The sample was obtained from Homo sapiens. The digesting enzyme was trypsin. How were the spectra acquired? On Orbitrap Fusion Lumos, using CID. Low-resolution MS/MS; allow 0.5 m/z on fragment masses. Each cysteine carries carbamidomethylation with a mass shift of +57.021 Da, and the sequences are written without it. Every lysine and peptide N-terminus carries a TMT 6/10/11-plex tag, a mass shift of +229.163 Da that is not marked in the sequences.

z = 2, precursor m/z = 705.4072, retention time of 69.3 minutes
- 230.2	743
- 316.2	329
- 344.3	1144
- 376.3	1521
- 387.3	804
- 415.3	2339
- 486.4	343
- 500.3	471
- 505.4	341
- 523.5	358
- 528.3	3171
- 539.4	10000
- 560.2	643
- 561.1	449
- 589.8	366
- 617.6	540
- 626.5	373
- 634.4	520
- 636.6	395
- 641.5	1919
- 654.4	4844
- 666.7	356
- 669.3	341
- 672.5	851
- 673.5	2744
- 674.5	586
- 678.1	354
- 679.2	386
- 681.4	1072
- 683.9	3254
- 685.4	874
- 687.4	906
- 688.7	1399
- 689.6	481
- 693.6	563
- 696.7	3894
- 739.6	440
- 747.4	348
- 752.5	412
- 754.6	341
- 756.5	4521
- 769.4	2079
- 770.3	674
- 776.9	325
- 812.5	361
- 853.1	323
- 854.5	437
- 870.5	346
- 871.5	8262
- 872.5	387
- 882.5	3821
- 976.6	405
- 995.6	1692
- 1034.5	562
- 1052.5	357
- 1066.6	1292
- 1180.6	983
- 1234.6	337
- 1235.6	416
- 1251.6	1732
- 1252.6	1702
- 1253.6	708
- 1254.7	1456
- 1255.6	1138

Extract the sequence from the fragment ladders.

For precursor m/z 705.4072 and charge 2+: neutral mass 1408.800 Da.

The y series goes from the C-terminus, and its starting value is water plus a proton (19.018):
y1 376.3: +357.3 = K(+229.16)
y2 539.4: +163.1 = Y
y3 654.4: +115.0 = D
y4 769.4: +115.0 = D
y5 882.5: +113.1 = L/I
y6 995.6: +113.1 = L/I
y7 1066.6: +71.0 = A
How far from the last y ion to MH+? 343.2 = N with the terminal +229.16

Start at 1.007 (a proton) and follow the b series from the N-terminus:
b1 344.3: +343.3 = N with the terminal +229.16
b2 415.3: +71.0 = A
b3 528.3: +113.0 = L/I
b4 641.5: +113.2 = L/I
b5 756.5: +115.0 = D
b6 871.5: +115.0 = D
b7 1034.5: +163.0 = Y
Remaining mass between the last b ion and MH+ - H2O: 357.3 = K(+229.16)

The matched peptide is NAIIDDYK, calculated mass 1408.797 Da. These steps cannot tell L from I.

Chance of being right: 0.99
Ions assigned: 376.3 = y1 +K; 539.4 = y2 +Y; 654.4 = y3 +D; 769.4 = y4 +D; 882.5 = y5 +I; 995.6 = y6 +I; 1066.6 = y7 +A; 344.3 = b1 +N; 415.3 = b2 +A; 528.3 = b3 +I; 641.5 = b4 +I; 756.5 = b5 +D; 871.5 = b6 +D; 1034.5 = b7 +Y; 854.5 = b6-NH3; 316.2 = a1; 387.3 = a2; 500.3 = a3; 696.7 = precursor-H2O 2+; 770.3 = y4 iso1; 872.5 = b6 iso1